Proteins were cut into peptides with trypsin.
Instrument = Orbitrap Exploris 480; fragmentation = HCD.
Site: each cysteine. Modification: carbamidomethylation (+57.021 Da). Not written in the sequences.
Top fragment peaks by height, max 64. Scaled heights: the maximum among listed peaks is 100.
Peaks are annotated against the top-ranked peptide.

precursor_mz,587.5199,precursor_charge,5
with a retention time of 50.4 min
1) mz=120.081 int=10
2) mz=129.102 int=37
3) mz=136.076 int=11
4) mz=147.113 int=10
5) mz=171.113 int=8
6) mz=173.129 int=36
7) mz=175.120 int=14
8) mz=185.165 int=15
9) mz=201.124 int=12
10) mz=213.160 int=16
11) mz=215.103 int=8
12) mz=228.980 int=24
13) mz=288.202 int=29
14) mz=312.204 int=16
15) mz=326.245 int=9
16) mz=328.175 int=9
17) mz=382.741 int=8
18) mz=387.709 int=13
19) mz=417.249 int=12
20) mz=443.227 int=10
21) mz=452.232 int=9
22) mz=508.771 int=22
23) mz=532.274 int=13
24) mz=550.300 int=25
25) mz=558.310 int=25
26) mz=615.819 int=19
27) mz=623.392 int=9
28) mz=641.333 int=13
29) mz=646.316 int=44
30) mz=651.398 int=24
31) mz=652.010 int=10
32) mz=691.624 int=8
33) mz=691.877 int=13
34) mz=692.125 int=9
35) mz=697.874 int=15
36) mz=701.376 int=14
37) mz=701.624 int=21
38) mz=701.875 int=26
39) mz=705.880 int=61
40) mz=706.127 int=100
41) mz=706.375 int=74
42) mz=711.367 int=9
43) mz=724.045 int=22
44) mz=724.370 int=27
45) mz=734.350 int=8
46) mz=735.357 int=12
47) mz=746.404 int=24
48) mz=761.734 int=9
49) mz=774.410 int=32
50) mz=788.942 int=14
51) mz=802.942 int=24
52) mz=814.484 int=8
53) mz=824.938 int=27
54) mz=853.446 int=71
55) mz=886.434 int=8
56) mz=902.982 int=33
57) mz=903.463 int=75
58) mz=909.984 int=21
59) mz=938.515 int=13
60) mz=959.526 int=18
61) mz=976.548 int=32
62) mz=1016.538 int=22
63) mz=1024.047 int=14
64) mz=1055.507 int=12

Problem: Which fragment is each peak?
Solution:
175.120 → y1
288.202 → y2
417.249 → y3
532.274 → y4
646.316 → y5
774.410 → y6
387.709 → y6(2+)
903.463 → y7
452.232 → y7(2+)
1016.538 → y8
508.771 → y8(2+)
558.310 → y9(2+)
615.819 → y10(2+)
652.010 → y16(3+)
724.045 → y18(3+)
761.734 → y19(3+)
171.113 → b2
651.398 → b6
382.741 → b7(2+)
697.874 → b12(2+)
746.404 → b13(2+)
802.942 → b14(2+)
909.984 → b16(2+)
959.526 → b17(2+)
886.434 → y7-17
443.227 → y7-18(2+)
328.175 → int(GNR)

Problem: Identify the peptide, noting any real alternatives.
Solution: LGNRPLLSEEREPLVDVIEKNDEIR
Estimated confidence: 0.99
Runners-up: n/a

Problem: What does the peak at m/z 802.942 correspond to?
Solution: The signal at m/z 802.942 is annotated b14(2+): the first 14 residues (LGNRPLLSEEREPL), charge 2+.